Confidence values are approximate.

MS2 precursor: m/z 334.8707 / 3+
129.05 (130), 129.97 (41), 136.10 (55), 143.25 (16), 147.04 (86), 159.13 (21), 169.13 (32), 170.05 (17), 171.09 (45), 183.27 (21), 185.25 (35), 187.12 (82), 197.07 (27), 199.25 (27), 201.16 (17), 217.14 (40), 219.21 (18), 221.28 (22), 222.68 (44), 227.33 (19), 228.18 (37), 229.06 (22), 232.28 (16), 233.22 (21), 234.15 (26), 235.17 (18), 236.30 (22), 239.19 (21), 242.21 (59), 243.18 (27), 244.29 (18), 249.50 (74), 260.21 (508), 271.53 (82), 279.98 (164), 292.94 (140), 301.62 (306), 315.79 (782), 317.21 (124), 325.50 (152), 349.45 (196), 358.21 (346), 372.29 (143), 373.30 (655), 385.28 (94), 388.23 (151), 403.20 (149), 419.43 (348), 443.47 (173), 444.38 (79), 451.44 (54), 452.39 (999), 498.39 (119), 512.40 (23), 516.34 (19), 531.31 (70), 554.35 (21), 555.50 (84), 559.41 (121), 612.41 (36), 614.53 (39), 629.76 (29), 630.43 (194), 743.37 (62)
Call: VKSEWIIK
Confidence in the match: 99%
PTMs: none
Chemical formula: C48H79N11O12
Monoisotopic mass: 1001.5910 Da
Explained intensity: 56%
Backbone bonds with an ion: 6 of 7
Residues the ladder does not order: S3-E4
Peak labels: 129.05 = y1-H2O; 147.04 = y1; 159.13 = W immonium; 187.12 = y3++; 222.68 = b4++; 228.18 = b2; 242.21 = y2-H2O; 260.21 = y2; 315.79 = b5++; 372.29 = b6++; 373.30 = y3; 388.23 = y6++; 443.47 = y7-H2O++; 452.39 = y7++; 559.41 = y4; 630.43 = b5; 743.37 = b6

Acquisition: Organism: Staphylococcus aureus subsp. aureus str. Newman. Conditions of this sample: strain: Newman; material: cells; medium: chemically defined medium without methionine; treatment: methionine addition after methionine deprivation; dose: 10 mM methionine. The enzyme used for digestion was trypsin. Fragment tolerance: 0.5 m/z.